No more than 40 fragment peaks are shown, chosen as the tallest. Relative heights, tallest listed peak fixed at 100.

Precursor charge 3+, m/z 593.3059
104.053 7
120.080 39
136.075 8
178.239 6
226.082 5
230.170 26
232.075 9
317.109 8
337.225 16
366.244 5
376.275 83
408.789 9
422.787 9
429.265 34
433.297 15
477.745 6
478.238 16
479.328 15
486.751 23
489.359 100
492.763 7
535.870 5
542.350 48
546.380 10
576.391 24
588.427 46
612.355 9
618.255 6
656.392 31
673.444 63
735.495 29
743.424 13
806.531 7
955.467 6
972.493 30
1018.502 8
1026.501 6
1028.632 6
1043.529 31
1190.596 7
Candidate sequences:
- AC(+57.02)VDTALENMPSLK(+229.16) (probable, 90%)
Formula: C72[13C]4H129N18[15N]O25S2
Monoisotopic mass: 1776.8953 Da
Precursor mass error: +0.3 ppm
Explained intensity: 40%
From protein: Fatty acid synthase (FASN, A0ABI7YDG3)
Location: 1381-1394
Species: Felis catus
Stretches of unproven order: A1-C2, V3-A6, L7-M10
Annotation:
104.053: Imm-M
230.170: intact tag
232.075: b2+
337.225: y4++
376.275: y1+
489.359: y2+
576.391: y3+
618.255: b6+
673.444: y4+

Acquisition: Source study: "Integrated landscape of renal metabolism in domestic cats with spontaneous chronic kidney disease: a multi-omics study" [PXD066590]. Sample from Felis catus. Tissue bead-beaten in RIPA, spiked with beta-lactoglobulin, reduced, alkylated, acetone precipitated, trypsin/Lys-C digested, TMT 6-plex labelled, pooled, RP and SCX cleaned; nanoLC-MS/MS on Orbitrap Fusion Lumos, three injections per TMT set. The sample: material: kidney cortex. Proteins were proteolysed with trypsin. The spectra were recorded on Orbitrap Fusion Lumos.